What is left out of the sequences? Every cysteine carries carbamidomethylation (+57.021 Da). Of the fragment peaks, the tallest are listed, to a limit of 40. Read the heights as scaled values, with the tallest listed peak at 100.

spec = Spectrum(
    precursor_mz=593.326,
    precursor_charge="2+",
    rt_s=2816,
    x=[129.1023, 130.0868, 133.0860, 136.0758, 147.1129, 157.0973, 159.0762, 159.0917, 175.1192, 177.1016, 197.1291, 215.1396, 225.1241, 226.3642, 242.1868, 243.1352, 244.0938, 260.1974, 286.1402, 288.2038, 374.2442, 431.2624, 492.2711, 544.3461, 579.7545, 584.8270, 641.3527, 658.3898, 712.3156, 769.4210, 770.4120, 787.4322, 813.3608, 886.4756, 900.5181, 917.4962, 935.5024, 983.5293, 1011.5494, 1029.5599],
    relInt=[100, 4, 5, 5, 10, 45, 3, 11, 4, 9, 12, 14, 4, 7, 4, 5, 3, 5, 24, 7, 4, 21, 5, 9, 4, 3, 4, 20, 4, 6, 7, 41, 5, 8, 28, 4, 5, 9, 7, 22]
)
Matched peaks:
| m/z | ion |
|---|---|
| 147.1129 | y1 +K |
| 260.1974 | y2 +L |
| 374.2442 | y3 +N |
| 431.2624 | y4 +G |
| 544.3461 | y5 +L |
| 658.3898 | y6 +N |
| 787.4322 | y7 +E |
| 900.5181 | y8 +I |
| 1029.5599 | y9 +E |
| 157.0973 | b2 +GV |
| 286.1402 | b3 +E |
| 130.0868 | y1-NH3 |
| 242.1868 | y2-H2O |
| 769.4210 | y7-H2O |
| 770.4120 | y7-NH3 |
| 1011.5494 | y9-H2O |
| 129.1023 | a2 |
| 215.1396 | int EI-CO |
| 225.1241 | int EI-H2O |
| 243.1352 | int EI |
| 244.0938 | int EN |
Candidates, best first:
#1 GVEIENLGNLK, 0.99
Explained intensity: 77%
Bonds covered: 9 of 10
Protein's organism: Homo sapiens
Measured neutral mass: 1184.637 Da
Residues the ladder does not order: G1-V2

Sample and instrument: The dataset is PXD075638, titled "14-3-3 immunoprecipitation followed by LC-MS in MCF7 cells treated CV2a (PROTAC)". Organism(s): Homo sapiens. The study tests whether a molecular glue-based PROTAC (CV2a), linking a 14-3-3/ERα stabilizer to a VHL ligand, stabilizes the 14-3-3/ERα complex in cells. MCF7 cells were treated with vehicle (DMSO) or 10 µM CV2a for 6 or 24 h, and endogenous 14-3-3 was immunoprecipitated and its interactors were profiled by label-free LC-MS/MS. Conditions of this sample: strain: MCF7; material: cells; extract: pan-14-3-3 immunoprecipitation. Peptides were produced with trypsin as the protease. Acquisition: HCD on Orbitrap Exploris 480.